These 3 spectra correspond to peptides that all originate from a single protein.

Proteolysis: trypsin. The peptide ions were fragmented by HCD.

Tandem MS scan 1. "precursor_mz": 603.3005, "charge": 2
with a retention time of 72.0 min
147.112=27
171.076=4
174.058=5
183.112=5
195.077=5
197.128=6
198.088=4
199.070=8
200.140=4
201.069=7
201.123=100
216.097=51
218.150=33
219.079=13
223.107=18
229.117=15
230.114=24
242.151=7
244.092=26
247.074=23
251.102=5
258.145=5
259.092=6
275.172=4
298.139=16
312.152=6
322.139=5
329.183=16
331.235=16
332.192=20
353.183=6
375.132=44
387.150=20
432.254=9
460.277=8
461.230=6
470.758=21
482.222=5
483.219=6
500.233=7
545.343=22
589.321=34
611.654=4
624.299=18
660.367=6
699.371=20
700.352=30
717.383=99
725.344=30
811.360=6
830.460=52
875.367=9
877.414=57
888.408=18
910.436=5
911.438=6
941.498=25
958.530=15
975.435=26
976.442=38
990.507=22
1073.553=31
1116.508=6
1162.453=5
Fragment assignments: [(432.254, "y4"), (545.343, "y5"), (660.367, "y6"), (717.383, "y7"), (877.414, "y8"), (990.507, "y9"), (216.097, "b2"), (329.183, "b3"), (699.371, "y7-18"), (700.352, "y7-17"), (198.088, "b2-18"), (199.070, "b2-17"), (312.152, "b3-17"), (258.145, "SVA internal")]
Best hit: TNLC(cam)GDISVAR
Chance of being right: 98%
Likely also present: MDQLQEEIAK (2+), giving y1 147.112, y2 218.150, b2 247.074, y3 331.235, b3 375.132, y4 460.277, y5 589.321, y7 830.460, y9 1073.553

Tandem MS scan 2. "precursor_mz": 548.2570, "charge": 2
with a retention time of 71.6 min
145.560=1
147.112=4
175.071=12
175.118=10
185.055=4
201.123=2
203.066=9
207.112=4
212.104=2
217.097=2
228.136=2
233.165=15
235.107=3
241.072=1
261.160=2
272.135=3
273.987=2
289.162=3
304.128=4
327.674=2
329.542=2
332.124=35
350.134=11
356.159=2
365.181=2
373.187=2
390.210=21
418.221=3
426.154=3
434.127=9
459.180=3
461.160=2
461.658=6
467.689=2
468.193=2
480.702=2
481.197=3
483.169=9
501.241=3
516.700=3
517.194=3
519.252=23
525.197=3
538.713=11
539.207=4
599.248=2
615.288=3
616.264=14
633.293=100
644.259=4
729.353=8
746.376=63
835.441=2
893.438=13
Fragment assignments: [(175.118, "y1"), (289.162, "y2"), (390.210, "y3"), (519.252, "y4"), (633.293, "y5"), (746.376, "y6"), (893.438, "y7"), (203.066, "b2"), (350.134, "b3"), (272.135, "y2-17"), (373.187, "y3-17"), (501.241, "y4-18"), (615.288, "y5-18"), (616.264, "y5-17"), (729.353, "y6-17"), (365.181, "y6-17(2+)"), (185.055, "b2-18"), (332.124, "b3-18"), (175.071, "a2"), (207.112, "SF-28 internal"), (217.097, "SF-18 internal"), (228.136, "LN internal"), (233.165, "FL-28 internal"), (235.107, "SF internal"), (261.160, "FL internal"), (459.180, "NETN internal")]
Best hit: DSFLNETNR
Chance of being right: 99%

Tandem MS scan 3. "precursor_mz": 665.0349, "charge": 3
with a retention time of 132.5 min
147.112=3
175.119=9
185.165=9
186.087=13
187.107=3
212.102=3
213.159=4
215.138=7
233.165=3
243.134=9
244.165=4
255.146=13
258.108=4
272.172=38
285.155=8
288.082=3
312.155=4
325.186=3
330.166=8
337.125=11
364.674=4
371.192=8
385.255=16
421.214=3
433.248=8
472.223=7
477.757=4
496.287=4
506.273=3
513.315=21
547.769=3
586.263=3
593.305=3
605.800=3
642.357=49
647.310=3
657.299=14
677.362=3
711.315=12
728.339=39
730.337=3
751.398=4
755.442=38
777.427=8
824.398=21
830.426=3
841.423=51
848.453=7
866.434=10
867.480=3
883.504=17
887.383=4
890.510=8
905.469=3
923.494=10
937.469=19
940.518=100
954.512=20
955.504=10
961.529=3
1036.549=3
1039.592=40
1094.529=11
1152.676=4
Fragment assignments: [(175.119, "y1"), (272.172, "y2"), (385.255, "y3"), (513.315, "y4"), (642.357, "y5"), (755.442, "y6"), (883.504, "y7"), (940.518, "y8"), (1039.592, "y9"), (1152.676, "y10"), (472.223, "b4"), (586.263, "b5"), (657.299, "b6"), (728.339, "b7"), (841.423, "b8"), (954.512, "b9"), (255.146, "y2-17"), (496.287, "y4-17"), (433.248, "y7-18(2+)"), (923.494, "y8-17"), (593.305, "b6-64"), (711.315, "b7-17"), (777.427, "b8-64"), (824.398, "b8-17"), (890.510, "b9-64"), (1036.549, "b10-17"), (185.165, "IV-28 internal"), (186.087, "NA internal"), (212.102, "PN internal"), (213.159, "IV internal"), (215.138, "LE-28 internal"), (243.134, "LE internal"), (258.108, "EQ internal"), (285.155, "VGQ internal"), (325.186, "PNL internal"), (371.192, "QLE internal")]
Best hit: M(ox)PNLNAALIVGQLEQLPR
Chance of being right: 99%

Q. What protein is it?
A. GDP-perosamine synthase (Bd1679, Q6MMF4, Bdellovibrio bacteriovorus).

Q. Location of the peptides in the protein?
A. MPNLNAALIVGQLEQLPR (261-278), DSFLNETNR (326-334), TNLCGDISVAR (354-364).

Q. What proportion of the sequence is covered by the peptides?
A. The coverage comes to 38 of 382 residues, or 10%.